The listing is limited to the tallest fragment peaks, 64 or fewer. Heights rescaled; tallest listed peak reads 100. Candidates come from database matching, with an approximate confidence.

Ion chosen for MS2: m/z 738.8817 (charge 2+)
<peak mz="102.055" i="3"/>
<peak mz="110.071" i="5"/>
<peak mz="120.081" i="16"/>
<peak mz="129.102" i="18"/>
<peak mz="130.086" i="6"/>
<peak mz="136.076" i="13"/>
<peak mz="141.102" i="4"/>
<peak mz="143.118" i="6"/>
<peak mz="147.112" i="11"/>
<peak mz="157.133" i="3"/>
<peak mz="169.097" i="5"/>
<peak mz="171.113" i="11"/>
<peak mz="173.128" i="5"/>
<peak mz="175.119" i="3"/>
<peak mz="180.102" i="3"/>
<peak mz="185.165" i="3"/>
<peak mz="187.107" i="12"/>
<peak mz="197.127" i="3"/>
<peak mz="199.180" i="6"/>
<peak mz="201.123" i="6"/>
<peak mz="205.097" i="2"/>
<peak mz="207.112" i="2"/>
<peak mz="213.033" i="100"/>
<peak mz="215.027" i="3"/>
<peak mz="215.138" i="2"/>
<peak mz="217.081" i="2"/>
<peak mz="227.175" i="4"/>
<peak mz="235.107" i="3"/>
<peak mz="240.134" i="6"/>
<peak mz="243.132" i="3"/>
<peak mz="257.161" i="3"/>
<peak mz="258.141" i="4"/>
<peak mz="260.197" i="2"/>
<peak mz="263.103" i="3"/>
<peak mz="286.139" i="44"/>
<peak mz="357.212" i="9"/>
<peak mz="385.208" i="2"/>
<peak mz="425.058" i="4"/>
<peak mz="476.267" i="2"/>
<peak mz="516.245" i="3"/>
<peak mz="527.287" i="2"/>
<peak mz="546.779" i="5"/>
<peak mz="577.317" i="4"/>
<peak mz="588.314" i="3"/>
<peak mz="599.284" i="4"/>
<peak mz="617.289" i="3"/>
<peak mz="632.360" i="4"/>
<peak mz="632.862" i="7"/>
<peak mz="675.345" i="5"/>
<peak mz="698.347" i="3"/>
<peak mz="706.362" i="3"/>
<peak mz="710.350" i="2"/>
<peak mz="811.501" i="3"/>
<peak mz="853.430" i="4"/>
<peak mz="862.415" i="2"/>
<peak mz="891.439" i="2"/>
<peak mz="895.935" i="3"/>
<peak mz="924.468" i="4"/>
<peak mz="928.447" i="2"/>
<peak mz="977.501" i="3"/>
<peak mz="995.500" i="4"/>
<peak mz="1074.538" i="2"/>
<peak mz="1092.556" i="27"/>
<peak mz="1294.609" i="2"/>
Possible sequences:
#1 VADVPAAFETVTEK - 0.99
Mods: none
Chemical formula: C66H105N15O23
Mass error: -1.3 ppm
Explained intensity: 45%
Protein's organism: Danio rerio
Order not fixed by the main ion series: V1-A2, V11-E13
Ion assignments:
102.055  imm E
120.081  imm F
129.102  y1-H2O
130.086  y1-NH3
143.118  a2
147.112  y1
171.113  b2
240.134  PAA internal
258.141  a3
286.139  b3
357.212  a4
385.208  b4
476.267  y4
516.245  PAAFE internal
546.779  y10(2+)
577.317  y5
617.289  PAAFET internal
706.362  y6
853.430  y7
924.468  y8
977.501  y9-H2O
995.500  y9
1074.538  y10-H2O
1092.556  y10

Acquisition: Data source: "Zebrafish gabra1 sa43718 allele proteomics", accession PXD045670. The sample is from Danio rerio. The sample: material: whole brain homogenate. Proteins were cut into peptides with trypsin. Spectra were acquired on Q Exactive.